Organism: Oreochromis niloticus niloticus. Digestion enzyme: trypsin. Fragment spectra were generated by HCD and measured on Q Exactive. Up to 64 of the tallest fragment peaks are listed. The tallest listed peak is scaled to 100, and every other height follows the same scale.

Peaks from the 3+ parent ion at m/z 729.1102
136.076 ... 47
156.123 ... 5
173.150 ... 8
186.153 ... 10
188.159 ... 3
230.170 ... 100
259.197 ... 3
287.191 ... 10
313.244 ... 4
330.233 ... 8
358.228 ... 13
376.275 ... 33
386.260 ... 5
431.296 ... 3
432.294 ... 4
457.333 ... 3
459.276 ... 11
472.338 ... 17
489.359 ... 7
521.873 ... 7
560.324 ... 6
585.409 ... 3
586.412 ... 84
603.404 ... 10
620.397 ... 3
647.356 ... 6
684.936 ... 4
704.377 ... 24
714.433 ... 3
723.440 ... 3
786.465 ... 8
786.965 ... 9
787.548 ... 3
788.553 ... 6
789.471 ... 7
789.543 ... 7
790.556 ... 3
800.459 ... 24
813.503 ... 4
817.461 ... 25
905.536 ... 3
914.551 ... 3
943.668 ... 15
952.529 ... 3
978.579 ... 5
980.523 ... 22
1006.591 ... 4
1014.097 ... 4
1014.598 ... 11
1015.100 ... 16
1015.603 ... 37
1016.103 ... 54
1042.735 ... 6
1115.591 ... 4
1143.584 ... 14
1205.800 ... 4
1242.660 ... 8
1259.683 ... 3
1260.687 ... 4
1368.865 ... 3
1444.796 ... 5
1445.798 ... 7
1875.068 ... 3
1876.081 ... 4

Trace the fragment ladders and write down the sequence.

The precursor m/z of 729.1102 at charge 3+ translates to a neutral mass of 2184.309 Da.

y ions, from the C-terminus, starting at water plus a proton (19.018):
y1 376.275: +357.257 = K(+229.16)
y2 489.359: +113.084 = L/I
y3 586.412: +97.053 = P
y4 943.668: +357.256 = K(+229.16)
y5 1042.735: +99.067 = V
y6 1205.800: +163.065 = Y
y7 1368.865: +163.065 = Y
Final y -> MH+: 816.45 = a stretch that the mass alone does not identify

From a start of one proton (1.007), the b ions read from the N-terminal end:
b1 287.191: +286.184 = G with the terminal +229.16
b2 358.228: +71.037 = A
b3 459.276: +101.048 = T
b4 560.324: +101.048 = T
b5 647.356: +87.032 = S
b6 704.377: +57.021 = G
b7 817.461: +113.084 = L/I
b8 980.523: +163.062 = Y
b9 1143.584: +163.061 = Y
b10 1242.660: +99.076 = V

Record: peptide [+229.1629]-GATTSGLYYVK[+229.1629]PLK[+229.1629], matched; mass 2184.313 Da, calculated. Telling L from I takes more than these masses.

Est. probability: 0.99
Ion assignments:
* 136.076 = imm Y
* 230.170 = cleaved tag
* 259.197 = a1
* 287.191 = b1
* 330.233 = a2
* 358.228 = b2
* 376.275 = y1
* 457.333 = internal-VK[+229.1629]
* 459.276 = b3
* 472.338 = y4++
* 489.359 = y2
* 521.873 = y5++
* 560.324 = b4
* 586.412 = y3
* 603.404 = y6++
* 620.397 = internal-YVK[+229.1629]
* 647.356 = b5
* 684.936 = y7++
* 704.377 = b6
* 723.440 = p-NH3+++
* 789.471 = a7
* 800.459 = b11++
* 813.503 = y10++
* 817.461 = b7
* 905.536 = b13++
* 914.551 = y12++
* 943.668 = y4
* 952.529 = a8
* 980.523 = b8
* 1042.735 = y5
* 1115.591 = a9
* 1143.584 = b9
* 1205.800 = y6
* 1242.660 = b10
* 1368.865 = y7